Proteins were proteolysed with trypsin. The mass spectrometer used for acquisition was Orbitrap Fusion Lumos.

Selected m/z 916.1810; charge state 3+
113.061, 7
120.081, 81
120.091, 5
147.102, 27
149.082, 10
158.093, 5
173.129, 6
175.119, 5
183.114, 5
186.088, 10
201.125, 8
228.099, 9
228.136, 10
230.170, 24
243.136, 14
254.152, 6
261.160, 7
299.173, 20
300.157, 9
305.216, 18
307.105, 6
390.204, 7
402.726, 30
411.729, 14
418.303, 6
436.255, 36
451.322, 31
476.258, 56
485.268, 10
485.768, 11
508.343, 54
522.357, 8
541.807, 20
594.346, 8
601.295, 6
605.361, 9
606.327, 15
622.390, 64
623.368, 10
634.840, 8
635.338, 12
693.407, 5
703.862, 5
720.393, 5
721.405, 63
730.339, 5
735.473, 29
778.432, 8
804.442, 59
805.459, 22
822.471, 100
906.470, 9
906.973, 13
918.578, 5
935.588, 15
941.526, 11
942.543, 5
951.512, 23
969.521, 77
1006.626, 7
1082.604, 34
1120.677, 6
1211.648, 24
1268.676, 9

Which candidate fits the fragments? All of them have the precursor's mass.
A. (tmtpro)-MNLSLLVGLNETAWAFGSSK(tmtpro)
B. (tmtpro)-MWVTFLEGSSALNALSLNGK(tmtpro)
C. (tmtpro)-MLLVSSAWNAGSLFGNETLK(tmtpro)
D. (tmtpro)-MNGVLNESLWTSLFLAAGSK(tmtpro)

Answer: B

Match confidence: secure
Assignments:
451.322  y1
508.343  y2
622.390  y3
735.473  y4
935.588  y6
1006.626  y7
1120.677  y8
436.255  b1
721.405  b3
969.521  b5
1082.604  b6
1211.648  b7
1268.676  b8
605.361  y3-NH3
804.442  b4-H2O
951.512  b5-H2O
594.346  a2
693.407  a3
941.526  a5
158.093  int(NA-CO)
173.129  int(VT-CO)
183.114  int(VT-H2O)
186.088  int(NA)
201.125  int(VT)
228.136  int(LN)
243.136  int(LE)
261.160  int(FL)
299.173  int(ALN)
300.157  int(LEG)
390.204  int(FLE)
120.081  Imm-F
305.216  cleaved tag